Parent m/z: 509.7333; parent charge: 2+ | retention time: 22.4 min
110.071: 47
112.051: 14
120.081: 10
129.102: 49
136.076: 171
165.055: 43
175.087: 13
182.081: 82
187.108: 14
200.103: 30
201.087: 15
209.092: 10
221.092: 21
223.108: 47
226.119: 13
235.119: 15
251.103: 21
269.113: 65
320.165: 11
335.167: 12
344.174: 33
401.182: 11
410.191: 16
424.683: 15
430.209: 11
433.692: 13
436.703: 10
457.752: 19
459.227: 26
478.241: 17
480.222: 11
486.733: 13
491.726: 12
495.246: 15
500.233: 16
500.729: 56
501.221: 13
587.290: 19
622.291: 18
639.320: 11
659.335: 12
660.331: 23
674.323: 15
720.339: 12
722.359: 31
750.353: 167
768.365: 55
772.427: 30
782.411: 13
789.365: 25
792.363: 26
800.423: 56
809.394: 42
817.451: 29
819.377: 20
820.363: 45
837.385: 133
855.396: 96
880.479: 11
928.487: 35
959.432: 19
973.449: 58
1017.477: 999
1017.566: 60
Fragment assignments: 182.081 is y1, 269.113 is y2, 768.365 is y7, 855.396 is y8, 251.103 is b2, 478.241 is b4, 622.291 is b6, 750.353 is b7, 837.385 is b8, 819.377 is b8-H2O, 820.363 is b8-NH3, 410.191 is b8-H2O++, 223.108 is a2, 722.359 is a7, 809.394 is a8, 500.729 is parent-H2O++, 501.221 is parent-NH3++, 136.076 is imm. Y
Plausible peptides:
#1 YSARGSQSY, probability 99%
Mods: none | Precursor error: +0.5 ppm | Share of listed intensity explained: 36% | Cleavages seen: 6 of 8 | Observed mass: 1017.452 Da

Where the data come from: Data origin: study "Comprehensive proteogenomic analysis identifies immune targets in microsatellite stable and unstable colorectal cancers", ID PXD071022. The sample was prepared from Homo sapiens. Conditions of this sample: material: primary tumor tissue (colon); clinical group: colorectal adenocarcinoma; extract: HLA class I peptides (W6/32 immunoprecipitation). The peptides were measured without protease digestion. The spectra were recorded on Orbitrap Ascend.